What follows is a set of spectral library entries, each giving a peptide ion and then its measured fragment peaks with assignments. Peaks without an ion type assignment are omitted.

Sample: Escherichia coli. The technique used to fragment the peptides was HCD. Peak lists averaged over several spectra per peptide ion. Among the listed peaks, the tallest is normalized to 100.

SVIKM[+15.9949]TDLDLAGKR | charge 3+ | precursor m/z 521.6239
159.113	100	a2
169.097	19	b2-18
175.119	85	y1
187.108	50	b2
216.139	13	y4(2+)
272.681	25	y5(2+)
360.236	46	y3
431.272	88	y4
486.271	48	y9-17(2+)
500.292	15	p-64(3+)
544.356	40	y5
632.334	18	y11(2+)
659.380	61	y6
688.884	30	y12(2+)
791.393	28	b7
1019.499	24	b9
How sure: 99%